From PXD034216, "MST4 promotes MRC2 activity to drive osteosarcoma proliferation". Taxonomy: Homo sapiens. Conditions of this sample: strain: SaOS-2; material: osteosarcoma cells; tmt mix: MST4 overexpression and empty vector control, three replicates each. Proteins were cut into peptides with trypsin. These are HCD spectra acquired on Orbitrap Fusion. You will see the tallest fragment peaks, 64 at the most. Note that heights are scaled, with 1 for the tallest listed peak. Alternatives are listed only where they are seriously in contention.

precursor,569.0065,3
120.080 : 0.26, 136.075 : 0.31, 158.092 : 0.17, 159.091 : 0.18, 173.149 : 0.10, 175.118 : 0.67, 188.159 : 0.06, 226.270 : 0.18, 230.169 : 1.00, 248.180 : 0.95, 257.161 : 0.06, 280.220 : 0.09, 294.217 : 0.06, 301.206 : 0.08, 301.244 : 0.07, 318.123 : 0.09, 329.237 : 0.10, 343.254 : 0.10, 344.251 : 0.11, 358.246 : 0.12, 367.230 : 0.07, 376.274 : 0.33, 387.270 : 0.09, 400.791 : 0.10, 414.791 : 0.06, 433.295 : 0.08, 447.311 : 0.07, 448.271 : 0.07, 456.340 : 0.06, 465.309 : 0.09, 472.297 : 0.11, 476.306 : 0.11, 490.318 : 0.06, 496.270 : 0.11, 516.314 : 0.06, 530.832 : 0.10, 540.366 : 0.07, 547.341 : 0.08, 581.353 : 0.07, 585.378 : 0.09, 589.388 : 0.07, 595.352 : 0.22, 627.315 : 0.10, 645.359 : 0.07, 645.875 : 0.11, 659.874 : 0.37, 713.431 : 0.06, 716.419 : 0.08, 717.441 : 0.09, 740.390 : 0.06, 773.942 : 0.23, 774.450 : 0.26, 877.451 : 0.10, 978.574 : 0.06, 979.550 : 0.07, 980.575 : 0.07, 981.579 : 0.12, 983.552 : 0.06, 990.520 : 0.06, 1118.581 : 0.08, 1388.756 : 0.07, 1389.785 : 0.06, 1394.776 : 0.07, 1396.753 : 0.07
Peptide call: [+229.1629]-K[+229.1629]QITMEELVR
Confidence: very strong
Alternatives: n/a
Elemental formula: C69[13C]8H135N17[15N]2O21S; Calculated mass: 1704.0010 Da; Error: -1.9 ppm; Share of listed intensity explained: 37%; Backbone bonds with an ion: 9 of 9; Protein: Plectin (PLEC, Q15149); Location: 4027-4036; Species: Homo sapiens; Neutral mass: 1703.998 Da
What each peak is: 230.169: cleaved tag; 175.118: y1; 659.874: b7++; 595.352: b6++; 158.092: y1-NH3; 358.246: b2++; 877.451: y7; 530.832: b5++; 387.270: y3; 465.309: b4++; 716.419: b8++; 1118.581: y9; 645.359: y5; 257.161: y2-NH3; 414.791: b3++; 516.314: y4; 990.520: y8; 294.217: b1++